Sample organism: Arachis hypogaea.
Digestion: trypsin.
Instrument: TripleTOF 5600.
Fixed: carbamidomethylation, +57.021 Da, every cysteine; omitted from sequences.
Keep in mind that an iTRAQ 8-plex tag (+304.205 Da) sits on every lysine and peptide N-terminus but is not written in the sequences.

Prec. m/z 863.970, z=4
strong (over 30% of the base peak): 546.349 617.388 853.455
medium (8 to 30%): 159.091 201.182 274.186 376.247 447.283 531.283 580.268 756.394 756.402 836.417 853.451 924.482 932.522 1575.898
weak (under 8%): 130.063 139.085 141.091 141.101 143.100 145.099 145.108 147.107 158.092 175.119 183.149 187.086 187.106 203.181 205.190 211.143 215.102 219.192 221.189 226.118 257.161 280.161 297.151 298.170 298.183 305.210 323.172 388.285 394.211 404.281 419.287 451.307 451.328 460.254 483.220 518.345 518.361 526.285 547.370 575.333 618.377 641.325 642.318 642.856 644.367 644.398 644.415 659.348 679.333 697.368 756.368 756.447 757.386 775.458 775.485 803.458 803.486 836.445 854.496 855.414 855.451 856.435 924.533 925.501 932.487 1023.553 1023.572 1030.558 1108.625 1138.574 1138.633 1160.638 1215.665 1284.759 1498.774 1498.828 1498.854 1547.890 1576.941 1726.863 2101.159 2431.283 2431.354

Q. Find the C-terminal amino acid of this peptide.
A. Arginine, i.e. R.

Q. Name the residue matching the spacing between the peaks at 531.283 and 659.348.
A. The distance between the peaks is 128.065, which fits the residue mass of glutamine (Q), 128.059.

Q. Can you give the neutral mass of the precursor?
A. Result 3451.851 Da; calc: (m/z − 1.00728) × 4.

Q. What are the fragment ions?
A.
y1: 175.119
y2: 274.186
y4: 460.254
y5: 531.283
y6: 659.348
y7: 756.402
y8: 853.455
y9: 924.482
y10: 1023.553
y11: 1138.574
b1: 376.247
b2: 447.283
b3: 546.349
b4: 617.388
b5: 803.458
b6: 932.522
b9: 1575.898
b14: 2101.159
b15²⁺: 1108.625
b17²⁺: 1215.665
y1-NH3: 158.092
y2-NH3: 257.161
y6-H2O: 641.325
y6-NH3: 642.318
y8-NH3: 836.417
a2: 419.287
a3: 518.361
int. PL-CO: 183.149
int. SV: 187.106
int. PL: 211.143
int. DV: 215.102
int. PQ: 226.118
int. PQA: 297.151
int. PPQ: 323.172
int. PQAGE: 483.220
int. PLSVE: 526.285
int. PPQAGE: 580.268
int. PNK: 644.398
Imm-W: 159.091
whole tag: 305.210

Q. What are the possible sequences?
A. AAVAWEPNKPLSVEDVDVAPPQAGEVR (99%)

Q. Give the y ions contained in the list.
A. y1, y2, y4, y5, y6, y7, y8, y9, y10 and y11.